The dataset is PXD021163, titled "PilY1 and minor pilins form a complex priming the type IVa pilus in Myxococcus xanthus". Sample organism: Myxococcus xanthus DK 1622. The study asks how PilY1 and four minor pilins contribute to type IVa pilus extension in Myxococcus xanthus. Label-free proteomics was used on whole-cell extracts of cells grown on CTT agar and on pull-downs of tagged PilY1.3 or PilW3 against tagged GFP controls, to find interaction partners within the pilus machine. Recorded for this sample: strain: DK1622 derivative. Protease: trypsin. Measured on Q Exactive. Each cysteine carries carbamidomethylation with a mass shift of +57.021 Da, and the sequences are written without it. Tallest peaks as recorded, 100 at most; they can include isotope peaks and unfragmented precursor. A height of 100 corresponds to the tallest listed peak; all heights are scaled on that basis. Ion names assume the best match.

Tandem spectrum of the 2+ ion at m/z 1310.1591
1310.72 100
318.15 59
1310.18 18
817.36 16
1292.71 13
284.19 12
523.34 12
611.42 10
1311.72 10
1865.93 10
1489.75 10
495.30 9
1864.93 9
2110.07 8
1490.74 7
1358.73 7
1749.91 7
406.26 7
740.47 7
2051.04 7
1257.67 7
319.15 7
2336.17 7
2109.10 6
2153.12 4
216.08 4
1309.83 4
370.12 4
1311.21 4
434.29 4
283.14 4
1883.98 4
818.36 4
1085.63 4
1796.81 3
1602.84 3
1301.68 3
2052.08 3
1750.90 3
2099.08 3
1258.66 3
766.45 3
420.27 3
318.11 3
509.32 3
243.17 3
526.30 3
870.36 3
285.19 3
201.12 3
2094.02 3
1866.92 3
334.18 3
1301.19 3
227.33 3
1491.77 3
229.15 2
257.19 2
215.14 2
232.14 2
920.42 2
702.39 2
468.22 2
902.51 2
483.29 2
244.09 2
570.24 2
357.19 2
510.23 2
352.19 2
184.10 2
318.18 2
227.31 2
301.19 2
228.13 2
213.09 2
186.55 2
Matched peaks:
y2	232.14
b5	468.22
y10	1085.63
y12	1257.67
y13	1358.73
y14	1489.75
y14 isotope	1490.74
y15	1602.84
y16	1749.91
y17	1864.93
y17 isotope	1865.93
y19	2051.04
Ranking:
- GPGQQTSVDFLMTGDLASIIQEVGR: highly likely
Modifications: none | Formula: C112H183N31O39S | Theoretical neutral mass: 2618.3010 Da | Share of listed intensity explained: 15% | From protein: Penicillin-binding protein activator LpoB (MXAN_5684, Q1D0K1) | Location: 139-163 | Observed mass: 2618.304 Da